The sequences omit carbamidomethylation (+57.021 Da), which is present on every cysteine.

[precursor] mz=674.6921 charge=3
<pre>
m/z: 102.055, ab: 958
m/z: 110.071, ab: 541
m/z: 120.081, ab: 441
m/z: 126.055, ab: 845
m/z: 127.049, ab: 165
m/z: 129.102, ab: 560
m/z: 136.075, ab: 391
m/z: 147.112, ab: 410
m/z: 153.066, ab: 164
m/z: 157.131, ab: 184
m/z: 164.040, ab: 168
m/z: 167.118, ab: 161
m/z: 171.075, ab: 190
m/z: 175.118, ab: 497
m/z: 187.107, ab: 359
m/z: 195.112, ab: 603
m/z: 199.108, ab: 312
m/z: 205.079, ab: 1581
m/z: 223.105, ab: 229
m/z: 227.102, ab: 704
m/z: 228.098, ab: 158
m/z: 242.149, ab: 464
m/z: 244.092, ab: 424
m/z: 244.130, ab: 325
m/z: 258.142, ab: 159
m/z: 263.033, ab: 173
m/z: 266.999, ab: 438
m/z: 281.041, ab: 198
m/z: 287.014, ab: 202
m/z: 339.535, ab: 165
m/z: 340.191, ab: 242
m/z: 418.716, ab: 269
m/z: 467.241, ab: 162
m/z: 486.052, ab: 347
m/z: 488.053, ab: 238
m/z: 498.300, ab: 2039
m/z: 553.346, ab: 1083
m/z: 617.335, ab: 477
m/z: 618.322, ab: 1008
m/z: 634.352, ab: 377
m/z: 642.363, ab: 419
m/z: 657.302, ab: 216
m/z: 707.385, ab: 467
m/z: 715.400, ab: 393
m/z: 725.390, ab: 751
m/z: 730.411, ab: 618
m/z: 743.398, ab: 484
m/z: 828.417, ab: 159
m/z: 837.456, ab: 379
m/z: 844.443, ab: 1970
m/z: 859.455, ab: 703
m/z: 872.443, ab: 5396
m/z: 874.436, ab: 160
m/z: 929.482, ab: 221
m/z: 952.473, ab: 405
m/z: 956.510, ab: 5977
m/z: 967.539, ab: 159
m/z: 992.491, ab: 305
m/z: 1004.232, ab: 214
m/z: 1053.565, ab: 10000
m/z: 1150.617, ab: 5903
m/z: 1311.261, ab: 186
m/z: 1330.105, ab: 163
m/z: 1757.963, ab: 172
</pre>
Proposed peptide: RLIDGSTEPPPELNTGVAR
Confidence in the match: 0.99
Other candidates: -
Neutral mass: 2021.054 Da; Order not shown by the fragments: R1-D4, G5-S6, N14-A18
Peak identities: 102.055 immonium E | 167.118 PP-CO internal | 175.118 y1 | 195.112 PP internal | 199.108 EP-CO internal | 227.102 EP internal | 258.142 TGV internal | 498.300 b4 | 617.335 y6 | 642.363 b6 | 725.390 b7-H2O | 730.411 y7 | 743.398 b7 | 844.443 a8 | 859.455 y8 | 872.443 b8 | 952.473 b9-NH3 | 956.510 y9 | 1053.565 y10 | 1150.617 y11

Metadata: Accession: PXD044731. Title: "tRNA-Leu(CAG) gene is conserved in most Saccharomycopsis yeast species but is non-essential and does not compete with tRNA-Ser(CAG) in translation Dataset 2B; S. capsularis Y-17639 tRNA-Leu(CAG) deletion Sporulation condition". The material is from Saccharomycopsis capsularis. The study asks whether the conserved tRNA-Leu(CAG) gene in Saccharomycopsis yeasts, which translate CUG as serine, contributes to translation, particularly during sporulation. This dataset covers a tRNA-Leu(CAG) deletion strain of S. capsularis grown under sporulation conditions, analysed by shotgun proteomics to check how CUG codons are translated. Sample conditions: strain: NRRL Y-17639; genotype: tRNA-Leu(CAG) deletion; material: cells; treatment: sporulation condition; medium: YM agar; time: 24 days at 25 °C. Digestion: trypsin. The spectra were recorded on Q Exactive. Fragment m/z values are singly charged equivalents where a charge could be assigned, and as recorded otherwise.